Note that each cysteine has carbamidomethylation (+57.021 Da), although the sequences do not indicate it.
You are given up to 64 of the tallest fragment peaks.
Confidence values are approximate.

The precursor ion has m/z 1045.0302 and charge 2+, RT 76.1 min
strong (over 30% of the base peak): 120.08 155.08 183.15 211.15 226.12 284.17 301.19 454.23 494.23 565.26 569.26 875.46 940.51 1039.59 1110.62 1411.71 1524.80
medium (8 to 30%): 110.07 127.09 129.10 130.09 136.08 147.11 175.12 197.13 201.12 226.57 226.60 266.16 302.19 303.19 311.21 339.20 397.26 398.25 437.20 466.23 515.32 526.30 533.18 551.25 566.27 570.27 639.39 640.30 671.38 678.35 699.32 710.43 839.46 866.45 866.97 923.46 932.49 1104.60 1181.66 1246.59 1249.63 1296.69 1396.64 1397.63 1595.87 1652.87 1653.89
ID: [Gln->pyro-Glu]-QDLPGALDDAAVTEALELHK
How sure: very high
Modifications: cyclisation to pyroglutamate on the N-terminus
Calculated monoisotopic mass: 2088.0375 Da
Precursor error: +4.0 ppm
Bond coverage: 17 of 19
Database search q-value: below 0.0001
Species: Arabidopsis thaliana
Order taken from the database: Q1-L3
Labelled peaks:
147.11	y1
284.17	y2
397.26	y3
526.30	y4
639.39	y5
710.43	y6
839.46	y7
940.51	y8
1039.59	y9
1110.62	y10
1181.66	y11
1296.69	y12
1411.71	y13
1524.80	y14
1595.87	y15
1652.87	y16
875.46	y17(2+)
437.20	b4
494.23	b5
565.26	b6
678.35	b7
129.10	y1-H2O
130.09	y1-NH3
266.16	y2-H2O
866.45	y17-H2O(2+)
466.23	a5
127.09	int(PG-CO)
155.08	int(PG)
183.15	int(LP-CO)
201.12	int(VT)
211.15	int(LP)
226.12	int(PGA)
339.20	int(LPGA)
454.23	int(PGALD)
569.26	int(PGALDD)
110.07	H immonium

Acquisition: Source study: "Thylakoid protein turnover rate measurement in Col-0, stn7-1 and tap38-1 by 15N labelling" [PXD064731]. The biological source of the sample is Arabidopsis thaliana. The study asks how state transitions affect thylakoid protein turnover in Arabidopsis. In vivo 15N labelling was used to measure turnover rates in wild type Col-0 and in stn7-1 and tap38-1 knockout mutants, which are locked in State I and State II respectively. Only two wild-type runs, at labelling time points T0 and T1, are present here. Experimental condition: strain: Col-0; genotype: wild type; treatment: 15N metabolic labelling. Digestion enzyme: trypsin. Which instrument and fragmentation? Orbitrap Exploris 240 and HCD.